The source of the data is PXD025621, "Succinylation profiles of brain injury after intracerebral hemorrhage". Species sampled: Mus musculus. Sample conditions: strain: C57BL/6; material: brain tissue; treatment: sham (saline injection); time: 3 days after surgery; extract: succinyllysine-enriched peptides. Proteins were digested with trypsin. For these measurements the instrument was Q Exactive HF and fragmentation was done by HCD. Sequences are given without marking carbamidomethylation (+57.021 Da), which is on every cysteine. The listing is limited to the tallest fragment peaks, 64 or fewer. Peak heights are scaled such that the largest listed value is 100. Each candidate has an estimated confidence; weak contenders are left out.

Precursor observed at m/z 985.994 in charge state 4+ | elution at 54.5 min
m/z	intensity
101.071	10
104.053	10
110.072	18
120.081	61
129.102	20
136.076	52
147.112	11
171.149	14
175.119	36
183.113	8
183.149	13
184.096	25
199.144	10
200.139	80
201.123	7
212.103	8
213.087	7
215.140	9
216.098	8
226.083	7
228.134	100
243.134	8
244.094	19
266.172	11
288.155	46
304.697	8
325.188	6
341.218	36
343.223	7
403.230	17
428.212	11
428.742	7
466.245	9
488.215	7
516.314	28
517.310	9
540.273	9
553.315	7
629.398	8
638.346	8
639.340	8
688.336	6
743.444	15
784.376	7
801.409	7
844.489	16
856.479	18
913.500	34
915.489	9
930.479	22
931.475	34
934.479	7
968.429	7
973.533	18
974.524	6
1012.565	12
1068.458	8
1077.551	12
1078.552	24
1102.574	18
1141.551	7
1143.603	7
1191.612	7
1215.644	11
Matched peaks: 175.119 (y1 +R); 403.230 (y2 +K(+100.02)); 516.314 (y3 +L); 629.398 (y4 +I); 743.444 (y5 +N); 844.489 (y6 +T); 973.533 (y7 +E); 1102.574 (y8 +E); 1215.644 (y9 +L); 199.144 (b2 +VV); 428.212 (b4 +DN); 638.346 (b6 +PI); 801.409 (b7 +Y); 784.376 (b7-NH3); 171.149 (a2); 325.188 (int(NPI)); 341.218 (int(NIL)); 101.071 (immonium Q); 104.053 (immonium M); 110.072 (immonium H); 136.076 (immonium Y)
Ranking:
#1 VVDNPIYLSDMGAALTGAESHELQDVLEETNILK(+100.02)R	strong, 90%
Formula: C170H274N44O61S
Monoisotopic mass: 3939.9412 Da
Intensity explained: 33%
Species: Mus musculus
Measured neutral mass: 3939.947 Da
Stretches of unproven order: D3-N4, P5-I6, L8-V26